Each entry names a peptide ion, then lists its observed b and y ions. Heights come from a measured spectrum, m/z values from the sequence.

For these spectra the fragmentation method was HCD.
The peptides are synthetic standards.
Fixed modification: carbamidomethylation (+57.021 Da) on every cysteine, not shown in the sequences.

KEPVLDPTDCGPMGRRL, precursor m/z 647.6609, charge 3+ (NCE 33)
m/z 132.102 I 0.020 <y1>
m/z 258.145 I 0.060 <b2>
m/z 288.203 I 0.010 <y2>
m/z 473.739 I 0.270 <y8++>
m/z 531.253 I 0.010 <y9++>
m/z 630.303 I 1.000 <y11++>
m/z 682.377 I 0.010 <b6>
m/z 687.816 I 0.100 <y12++>
m/z 744.358 I 0.150 <y13++>
m/z 793.893 I 0.070 <y14++>
m/z 842.419 I 0.300 <y15++>
m/z 906.940 I 0.030 <y16++>
m/z 946.471 I 0.040 <y8>

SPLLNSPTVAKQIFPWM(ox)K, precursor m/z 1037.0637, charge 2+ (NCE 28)
m/z 147.113 I 0.048 <y1>
m/z 185.092 I 0.095 <b2>
m/z 294.148 I 0.190 <y2>
m/z 298.176 I 0.524 <b3>
m/z 411.260 I 0.238 <b4>
m/z 480.228 I 0.048 <y3>
m/z 525.303 I 0.238 <b5>
m/z 577.280 I 1.000 <y4>
m/z 612.335 I 0.333 <b6>
m/z 724.349 I 0.286 <y5>
m/z 731.400 I 0.048 <y12++>
m/z 774.916 I 0.095 <y13++>
m/z 831.937 I 0.143 <y14++>
m/z 837.433 I 0.048 <y6>
m/z 888.479 I 0.190 <y15++>
m/z 909.504 I 0.095 <b9>
m/z 945.021 I 0.095 <y16++>
m/z 965.491 I 0.095 <y7>
m/z 993.548 I 0.048 <y17++>
m/z 1093.586 I 0.095 <y8>
m/z 1164.623 I 0.143 <y9>
m/z 1236.695 I 0.095 <b12>
m/z 1349.779 I 0.238 <b13>
m/z 1461.792 I 0.428 <y12>
m/z 1496.847 I 0.571 <b14>
m/z 1548.824 I 0.190 <y13>
m/z 1662.867 I 0.238 <y14>

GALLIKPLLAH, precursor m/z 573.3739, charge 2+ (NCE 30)
m/z 129.066 I 0.020 <b2>
m/z 156.077 I 1.000 <y1>
m/z 227.114 I 0.330 <y2>
m/z 242.150 I 0.840 <b3>
m/z 339.719 I 0.080 <y6++>
m/z 340.198 I 0.060 <y3>
m/z 355.234 I 0.680 <b4>
m/z 396.261 I 0.060 <y7++>
m/z 452.803 I 0.280 <y8++>
m/z 468.318 I 0.190 <b5>
m/z 509.345 I 0.310 <y9++>
m/z 550.335 I 0.630 <y5>
m/z 678.430 I 0.620 <y6>
m/z 791.514 I 0.590 <y7>
m/z 806.550 I 0.040 <b8>
m/z 904.598 I 0.250 <y8>
m/z 919.634 I 0.100 <b9>
m/z 990.671 I 0.310 <b10>

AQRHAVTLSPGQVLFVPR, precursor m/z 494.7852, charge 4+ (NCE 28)
m/z 175.119 I 0.040 <y1>
m/z 259.658 I 0.020 <y4++>
m/z 272.172 I 0.140 <y2>
m/z 282.654 I 0.010 <b5++>
m/z 316.200 I 0.060 <y5++>
m/z 332.188 I 0.030 <b6++>
m/z 371.240 I 0.200 <y3>
m/z 373.540 I 0.040 <b11+++>
m/z 382.712 I 0.060 <b7++>
m/z 416.227 I 0.030 <b12+++>
m/z 439.254 I 0.090 <b8++>
m/z 449.249 I 0.020 <b13+++>
m/z 482.770 I 0.530 <b9++>
m/z 493.263 I 0.020 <b4>
m/z 518.309 I 1.000 <y4>
m/z 531.296 I 0.020 <b10++>
m/z 559.807 I 0.230 <b11++>
m/z 564.300 I 0.030 <b5>
m/z 623.836 I 0.750 <b12++>
m/z 631.393 I 0.680 <y5>
m/z 663.369 I 0.090 <b6>
m/z 673.370 I 0.270 <b13++>
m/z 729.912 I 0.030 <b14++>
m/z 730.461 I 0.210 <y6>
m/z 764.416 I 0.030 <b7>
m/z 877.500 I 0.100 <b8>
m/z 964.532 I 0.200 <b9>
m/z 1118.607 I 0.010 <b11>
m/z 1246.665 I 0.010 <b12>

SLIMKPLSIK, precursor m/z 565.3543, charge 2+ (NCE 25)
m/z 147.113 I 0.170 <y1>
m/z 201.123 I 0.470 <b2>
m/z 260.197 I 0.050 <y2>
m/z 314.207 I 0.360 <b3>
m/z 347.229 I 0.040 <y3>
m/z 408.754 I 0.070 <y7++>
m/z 445.248 I 0.080 <b4>
m/z 465.296 I 1.000 <y8++>
m/z 521.838 I 0.110 <y9++>
m/z 557.366 I 0.380 <y5>
m/z 573.343 I 0.020 <b5>
m/z 670.396 I 0.040 <b6>
m/z 685.461 I 0.270 <y6>
m/z 783.480 I 0.050 <b7>
m/z 816.501 I 0.640 <y7>
m/z 870.512 I 0.060 <b8>
m/z 929.585 I 0.360 <y8>
m/z 983.596 I 0.090 <b9>

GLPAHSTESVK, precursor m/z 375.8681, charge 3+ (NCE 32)
m/z 147.113 I 0.840 <y1>
m/z 171.113 I 0.390 <b2>
m/z 246.181 I 0.180 <y2>
m/z 333.213 I 0.320 <y3>
m/z 394.201 I 1.000 <y7++>
m/z 429.719 I 0.340 <y8++>
m/z 462.256 I 0.160 <y4>
m/z 478.246 I 0.520 <y9++>
m/z 563.294 I 0.310 <b6>
m/z 650.336 I 0.960 <y6>
m/z 787.394 I 0.400 <y7>
m/z 858.432 I 0.270 <y8>

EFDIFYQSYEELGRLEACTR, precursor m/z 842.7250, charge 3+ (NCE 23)
m/z 277.118 I 0.080 <b2>
m/z 392.145 I 0.200 <b3>
m/z 453.235 I 0.010 <y7++>
m/z 481.745 I 0.050 <y8++>
m/z 505.229 I 0.120 <b4>
m/z 507.234 I 0.020 <y4>
m/z 538.287 I 0.020 <y9++>
m/z 602.809 I 0.030 <y10++>
m/z 636.277 I 0.020 <y5>
m/z 652.298 I 0.080 <b5>
m/z 667.330 I 0.040 <y11++>
m/z 748.862 I 0.070 <y12++>
m/z 749.361 I 0.060 <y6>
m/z 792.378 I 0.280 <y13++>
m/z 815.361 I 0.040 <b6>
m/z 856.407 I 0.390 <y14++>
m/z 937.939 I 0.790 <y15++>
m/z 943.420 I 0.020 <b7>
m/z 1011.473 I 1.000 <y16++>
m/z 1068.015 I 0.110 <y17++>
m/z 1125.528 I 0.210 <y18++>

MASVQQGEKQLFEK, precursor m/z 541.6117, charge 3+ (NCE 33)
m/z 147.113 I 0.340 <y1>
m/z 203.085 I 0.370 <b2>
m/z 276.155 I 0.220 <y2>
m/z 290.117 I 0.070 <b3>
m/z 396.734 I 0.010 <y6++>
m/z 423.224 I 0.220 <y3>
m/z 480.234 I 0.030 <b9++>
m/z 536.308 I 0.140 <y4>
m/z 544.264 I 0.010 <b10++>
m/z 553.796 I 0.080 <y9++>
m/z 600.806 I 0.090 <b11++>
m/z 617.825 I 0.250 <y10++>
m/z 645.302 I 0.020 <b6>
m/z 664.366 I 0.110 <y5>
m/z 667.359 I 0.260 <y11++>
m/z 674.340 I 0.020 <b12++>
m/z 710.875 I 1.000 <y12++>
m/z 746.394 I 0.910 <y13++>
m/z 792.461 I 0.120 <y6>
m/z 921.504 I 0.060 <y7>
m/z 978.525 I 0.400 <y8>
m/z 1106.584 I 0.200 <y9>
m/z 1234.643 I 0.080 <y10>

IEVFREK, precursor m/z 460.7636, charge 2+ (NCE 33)
m/z 147.113 I 0.090 <y1>
m/z 243.134 I 0.360 <b2>
m/z 276.155 I 0.080 <y2>
m/z 339.700 I 0.070 <y5++>
m/z 342.202 I 0.020 <b3>
m/z 404.222 I 0.070 <y6++>
m/z 432.257 I 0.070 <y3>
m/z 579.325 I 0.350 <y4>
m/z 678.393 I 1.000 <y5>
m/z 774.414 I 0.020 <b6>
m/z 807.436 I 0.820 <y6>

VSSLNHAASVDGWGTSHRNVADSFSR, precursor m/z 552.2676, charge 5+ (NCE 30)
m/z 175.119 I 0.030 <y1>
m/z 187.108 I 0.120 <b2>
m/z 391.196 I 0.030 <y7++>
m/z 409.219 I 0.020 <y3>
m/z 459.560 I 0.030 <y12+++>
m/z 478.568 I 0.090 <y13+++>
m/z 496.251 I 0.180 <y4>
m/z 526.268 I 0.040 <y9++>
m/z 540.594 I 0.070 <y14+++>
m/z 559.601 I 0.120 <y15+++>
m/z 594.797 I 0.090 <y10++>
m/z 597.943 I 0.100 <y16+++>
m/z 611.278 I 0.100 <y5>
m/z 630.966 I 0.030 <y17+++>
m/z 638.326 I 0.210 <b6>
m/z 659.977 I 0.050 <y18+++>
m/z 682.315 I 0.120 <y6>
m/z 683.656 I 0.030 <y19+++>
m/z 688.837 I 0.230 <y12++>
m/z 717.348 I 1.000 <y13++>
m/z 753.021 I 0.050 <y21+++>
m/z 780.400 I 0.030 <b8>
m/z 785.368 I 0.050 <b16++>
m/z 791.036 I 0.010 <y22+++>
m/z 810.387 I 0.120 <y14++>
m/z 838.898 I 0.240 <y15++>
m/z 867.432 I 0.040 <b9>
m/z 895.427 I 0.050 <y8>
m/z 896.411 I 0.300 <y16++>
m/z 945.946 I 0.030 <y17++>
m/z 989.462 I 0.030 <y18++>
m/z 1060.499 I 0.010 <y20++>